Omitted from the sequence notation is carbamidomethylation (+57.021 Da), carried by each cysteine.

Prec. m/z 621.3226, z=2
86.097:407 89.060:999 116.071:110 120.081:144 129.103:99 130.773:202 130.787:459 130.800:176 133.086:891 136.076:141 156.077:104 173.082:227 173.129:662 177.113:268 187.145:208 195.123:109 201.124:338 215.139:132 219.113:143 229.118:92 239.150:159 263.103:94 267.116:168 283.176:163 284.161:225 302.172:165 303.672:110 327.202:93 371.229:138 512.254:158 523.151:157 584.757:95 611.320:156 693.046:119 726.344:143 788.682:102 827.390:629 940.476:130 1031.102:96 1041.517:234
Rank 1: SLTLTDVENLH [high]
Monoisotopic mass: 1240.6299 Da; Precursor mass error: +0.6 ppm; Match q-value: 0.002; Species: Bos taurus; Neutral mass: 1240.631 Da; Order taken from the database: S1-L2, E8-L10
Peaks accounted for:
86.097 Imm-L/I
156.077 y1
173.129 a2
201.124 b2
284.161 b3-H2O
302.172 b3
512.254 y4
611.320 y5
726.344 y6
827.390 y7
940.476 y8
1041.517 y9

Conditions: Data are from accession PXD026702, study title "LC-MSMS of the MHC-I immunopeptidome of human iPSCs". Species: Homo sapiens. Recorded for this sample: strain: hiPSC22; material: cells; treatment: interferon gamma; dose: 40 ng/mL; time: 72 hours; extract: MHC class I immunoprecipitation (W6/32). No protease was used to prepare these peptides. Acquired on Q Exactive HF.